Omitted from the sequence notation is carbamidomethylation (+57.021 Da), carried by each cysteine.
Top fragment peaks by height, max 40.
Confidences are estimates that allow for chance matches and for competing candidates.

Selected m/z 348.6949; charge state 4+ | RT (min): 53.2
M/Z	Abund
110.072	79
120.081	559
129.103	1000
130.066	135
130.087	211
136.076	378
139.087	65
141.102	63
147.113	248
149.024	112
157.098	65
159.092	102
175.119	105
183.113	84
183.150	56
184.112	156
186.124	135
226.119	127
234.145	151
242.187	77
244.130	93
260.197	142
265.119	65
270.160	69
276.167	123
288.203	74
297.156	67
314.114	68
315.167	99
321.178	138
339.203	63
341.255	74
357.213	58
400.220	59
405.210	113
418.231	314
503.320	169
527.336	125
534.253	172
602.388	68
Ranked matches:
1) GKEVDNFVDKLK, probability 99%
PTMs: none | Formula: C62H102N16O20 | Calculated mass: 1390.7456 Da | Error: +3.5 ppm | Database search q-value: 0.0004 | Protein's organism: Mus musculus | Observed mass: 1390.750 Da | Residues the ladder does not order: G1-K2, V4-F7, D9-K10
Assigned peaks: 147.11 = y1; 260.20 = y2; 503.32 = y4; 602.39 = y5; 186.12 = b2; 315.17 = b3; 129.10 = y1-H2O; 130.09 = y1-NH3; 242.19 = y2-H2O; 297.16 = b3-H2O; 339.20 = int(KEV-H2O); 357.21 = int(KEV); 120.08 = F immonium

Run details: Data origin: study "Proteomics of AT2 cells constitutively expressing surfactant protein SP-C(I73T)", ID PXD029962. The sample comes from Mus musculus. Experimental condition: strain: C57BL/6J; material: isolated lung alveolar type 2 cells; genotype: Sftpc I73T knock-in with Emc3 deletion in AT2 cells (I73T/CreERT;Emc3 flox/flox). Digestion: trypsin. Instrument and fragmentation method: Q Exactive HF, HCD.